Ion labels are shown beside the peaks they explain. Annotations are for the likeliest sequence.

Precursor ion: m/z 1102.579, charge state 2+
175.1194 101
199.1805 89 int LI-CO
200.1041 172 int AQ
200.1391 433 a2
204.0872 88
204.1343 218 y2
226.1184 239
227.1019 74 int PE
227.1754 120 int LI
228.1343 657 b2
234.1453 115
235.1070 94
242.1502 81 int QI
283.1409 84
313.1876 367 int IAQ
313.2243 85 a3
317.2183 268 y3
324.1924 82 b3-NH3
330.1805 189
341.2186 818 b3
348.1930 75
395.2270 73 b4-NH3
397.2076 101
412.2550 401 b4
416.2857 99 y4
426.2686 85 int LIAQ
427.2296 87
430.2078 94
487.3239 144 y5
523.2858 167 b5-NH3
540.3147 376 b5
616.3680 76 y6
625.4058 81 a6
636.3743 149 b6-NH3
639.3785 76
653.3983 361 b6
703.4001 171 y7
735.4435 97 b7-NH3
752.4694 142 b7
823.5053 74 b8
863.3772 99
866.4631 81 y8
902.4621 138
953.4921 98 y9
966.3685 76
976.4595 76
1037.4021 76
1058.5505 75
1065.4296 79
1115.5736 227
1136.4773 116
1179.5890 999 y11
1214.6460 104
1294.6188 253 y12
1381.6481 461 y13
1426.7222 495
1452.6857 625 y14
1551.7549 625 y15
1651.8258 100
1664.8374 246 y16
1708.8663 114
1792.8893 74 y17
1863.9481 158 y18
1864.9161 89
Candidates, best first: {"NLIAQIVASDPESYSEAVLGK": "very high, 99%"}
Elemental formula: C97H158N24O34; Calculated monoisotopic mass: 2203.1372 Da; Bonds covered: 17 of 20; Protein match: Ubiquitin thioesterase OTU (YOD1, H0YS37); Location: 140-160; Species: Taeniopygia guttata

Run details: Source organism: Taeniopygia guttata. Experimental condition: run type: fraction series; extract: RIPA buffer protein extract, SDS-PAGE in-gel tryptic digest. Digestion of the proteins employed trypsin. Mass spectrometer Q Exactive, fragmentation HCD.